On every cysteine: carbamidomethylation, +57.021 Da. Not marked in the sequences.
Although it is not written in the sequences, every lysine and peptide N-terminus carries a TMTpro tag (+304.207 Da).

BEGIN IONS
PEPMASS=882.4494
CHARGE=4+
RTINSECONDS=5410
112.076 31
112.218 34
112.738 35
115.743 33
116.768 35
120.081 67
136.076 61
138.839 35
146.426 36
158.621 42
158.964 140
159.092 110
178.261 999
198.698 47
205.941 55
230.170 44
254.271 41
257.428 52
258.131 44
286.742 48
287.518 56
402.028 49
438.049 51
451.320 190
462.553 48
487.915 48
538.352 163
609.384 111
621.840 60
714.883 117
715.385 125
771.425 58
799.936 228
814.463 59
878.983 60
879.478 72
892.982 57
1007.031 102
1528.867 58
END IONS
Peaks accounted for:
451.320,y1
538.352,y2
609.384,y3
621.840,b8 2+
714.883,b9 2+
771.425,b10 2+
799.936,b11 2+
892.982,b12 2+
1007.031,b14 2+
136.076,immonium Y
159.092,immonium W
715.385,b9 2+ isotope
Best candidate: QRPEQGLEWIGWIDPENGDTEYASK
Confidence: fairly high
Formula: C145[13C]14H238N36[15N]4O50
Monoisotopic mass: 3525.7662 Da
Precursor mass error: +0.7 ppm
Intensity explained: 37%
Bonds covered: 9 of 24
Observed mass: 3525.768 Da
Residues whose order the peaks leave open: Q1-E8, I13-D14, P15-Y22

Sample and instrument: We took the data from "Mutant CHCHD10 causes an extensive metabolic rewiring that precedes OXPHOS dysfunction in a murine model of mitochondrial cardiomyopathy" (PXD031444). The analysed material came from Mus musculus. Experimental condition: material: heart. Proteolysis was carried out with trypsin. Fragmentation by HCD; spectra measured on Orbitrap Fusion Lumos.